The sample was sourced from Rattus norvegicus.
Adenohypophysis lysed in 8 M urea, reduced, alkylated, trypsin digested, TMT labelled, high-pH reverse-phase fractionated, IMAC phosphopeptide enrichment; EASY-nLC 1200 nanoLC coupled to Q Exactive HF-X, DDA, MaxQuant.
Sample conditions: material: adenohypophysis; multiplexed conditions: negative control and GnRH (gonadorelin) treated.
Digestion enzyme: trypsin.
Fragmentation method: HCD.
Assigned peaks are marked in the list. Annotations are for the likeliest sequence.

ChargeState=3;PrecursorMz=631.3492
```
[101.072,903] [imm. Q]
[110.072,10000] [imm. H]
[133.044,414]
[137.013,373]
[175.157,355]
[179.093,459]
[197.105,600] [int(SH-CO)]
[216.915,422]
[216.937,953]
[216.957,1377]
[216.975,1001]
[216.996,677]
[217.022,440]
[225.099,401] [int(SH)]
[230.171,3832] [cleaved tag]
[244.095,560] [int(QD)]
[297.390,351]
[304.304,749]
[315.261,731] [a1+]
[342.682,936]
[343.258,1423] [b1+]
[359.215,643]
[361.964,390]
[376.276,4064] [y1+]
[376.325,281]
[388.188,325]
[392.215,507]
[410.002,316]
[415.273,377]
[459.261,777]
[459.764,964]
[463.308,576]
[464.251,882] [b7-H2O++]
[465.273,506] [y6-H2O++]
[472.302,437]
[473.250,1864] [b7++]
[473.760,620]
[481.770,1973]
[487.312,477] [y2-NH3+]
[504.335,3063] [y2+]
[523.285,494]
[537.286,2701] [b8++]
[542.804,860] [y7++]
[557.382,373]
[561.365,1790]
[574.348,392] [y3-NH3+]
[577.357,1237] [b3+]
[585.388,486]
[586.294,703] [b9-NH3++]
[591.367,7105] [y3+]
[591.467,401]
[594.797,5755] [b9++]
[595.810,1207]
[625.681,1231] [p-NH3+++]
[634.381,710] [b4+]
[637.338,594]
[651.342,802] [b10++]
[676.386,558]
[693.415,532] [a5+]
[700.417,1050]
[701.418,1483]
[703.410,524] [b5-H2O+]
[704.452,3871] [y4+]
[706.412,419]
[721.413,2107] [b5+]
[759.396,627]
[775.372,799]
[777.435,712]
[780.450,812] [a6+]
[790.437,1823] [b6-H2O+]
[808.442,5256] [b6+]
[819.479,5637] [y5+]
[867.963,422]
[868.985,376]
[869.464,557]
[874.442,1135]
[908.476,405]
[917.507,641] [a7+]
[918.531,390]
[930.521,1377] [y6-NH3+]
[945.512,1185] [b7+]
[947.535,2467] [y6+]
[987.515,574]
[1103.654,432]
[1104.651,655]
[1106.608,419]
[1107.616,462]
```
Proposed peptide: [TMT6plex]-IFSGSSHQDLSQK[TMT6plex] (confidence 99%)
Chemical formula: C77[13C]8H136N20[15N]2O26 | Precursor mass error: +2.8 ppm | Backbone bonds with an ion: 11 of 12 | Stretches of unproven order: F2-S3